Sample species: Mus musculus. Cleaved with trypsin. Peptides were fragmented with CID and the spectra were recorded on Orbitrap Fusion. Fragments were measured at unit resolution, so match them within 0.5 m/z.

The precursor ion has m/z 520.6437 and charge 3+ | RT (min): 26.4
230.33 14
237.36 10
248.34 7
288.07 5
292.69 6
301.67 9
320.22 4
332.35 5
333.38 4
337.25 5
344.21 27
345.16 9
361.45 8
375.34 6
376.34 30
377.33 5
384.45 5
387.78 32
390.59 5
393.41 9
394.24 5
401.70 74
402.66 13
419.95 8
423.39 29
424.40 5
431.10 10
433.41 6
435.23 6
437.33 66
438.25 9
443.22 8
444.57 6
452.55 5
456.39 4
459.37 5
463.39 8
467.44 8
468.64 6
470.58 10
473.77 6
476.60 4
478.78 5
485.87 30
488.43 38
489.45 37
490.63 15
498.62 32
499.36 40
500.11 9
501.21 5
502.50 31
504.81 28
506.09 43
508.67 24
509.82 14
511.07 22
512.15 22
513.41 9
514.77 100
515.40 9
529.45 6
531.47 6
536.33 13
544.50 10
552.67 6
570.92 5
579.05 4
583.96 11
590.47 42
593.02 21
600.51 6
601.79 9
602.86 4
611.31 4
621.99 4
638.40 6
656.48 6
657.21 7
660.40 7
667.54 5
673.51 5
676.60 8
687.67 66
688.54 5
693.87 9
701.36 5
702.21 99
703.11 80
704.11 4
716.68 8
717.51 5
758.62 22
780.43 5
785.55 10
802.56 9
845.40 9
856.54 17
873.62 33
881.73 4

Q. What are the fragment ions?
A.
514.77  p-H2O+++
401.70  b5++
437.33  b6++
687.67  y4
590.47  y3
489.45  y2
873.62  b6
376.34  y1
485.87  b7++
758.62  y5
593.02  b9++
490.63  y2 isotope
536.33  b8++
583.96  b9-H2O++
544.50  y8++
237.36  b2++
802.56  b5
656.48  b4-NH3
688.54  y4 isotope
377.33  y1 isotope
673.51  b4
456.39  b2-NH3

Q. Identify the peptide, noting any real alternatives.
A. {"[TMT6plex]-SREAEAPTLK[TMT6plex]": 0.99}